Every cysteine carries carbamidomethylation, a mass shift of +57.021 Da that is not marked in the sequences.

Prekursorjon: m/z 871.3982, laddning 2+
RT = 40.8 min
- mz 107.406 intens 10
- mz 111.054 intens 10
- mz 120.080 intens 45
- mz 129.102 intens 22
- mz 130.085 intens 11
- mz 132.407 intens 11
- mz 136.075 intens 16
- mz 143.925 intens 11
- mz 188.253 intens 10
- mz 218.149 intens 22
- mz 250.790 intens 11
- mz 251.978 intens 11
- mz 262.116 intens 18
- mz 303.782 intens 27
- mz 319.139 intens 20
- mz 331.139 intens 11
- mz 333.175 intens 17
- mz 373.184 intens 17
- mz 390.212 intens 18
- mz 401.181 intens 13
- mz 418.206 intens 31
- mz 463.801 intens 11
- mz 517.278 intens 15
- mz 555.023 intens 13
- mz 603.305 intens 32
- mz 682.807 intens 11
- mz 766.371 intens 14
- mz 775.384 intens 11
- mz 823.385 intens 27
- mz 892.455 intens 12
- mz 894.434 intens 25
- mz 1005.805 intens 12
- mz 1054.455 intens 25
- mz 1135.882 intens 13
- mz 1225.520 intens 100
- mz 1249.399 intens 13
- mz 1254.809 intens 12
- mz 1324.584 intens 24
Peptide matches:
  VGFNVGNCAGYGNVDAK, firm, 99%
Intensity explained: 68%
Cleavages seen: 9 of 16
Observed mass: 1740.782 Da
Order not fixed by the main ion series: V1-N4, G6-N7, G12-V14, A16-K17
Fragment ions: 218.149: y2, 333.175: y3, 603.305: y6, 766.371: y7, 823.385: y8, 894.434: y9, 1054.455: y10, 1225.520: y12, 1324.584: y13, 418.206: b4, 517.278: b5, 130.085: y1-NH3, 401.181: b4-NH3, 129.102: a2, 390.212: a4, 262.116: internal FN, 319.139: internal GFN, 120.080: F immonium, 136.075: Y immonium

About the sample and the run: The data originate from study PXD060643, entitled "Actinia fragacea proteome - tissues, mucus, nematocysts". Origin (species): Actinia fragacea. The protease here was trypsin. Instrument = Q Exactive HF; fragmentation = HCD.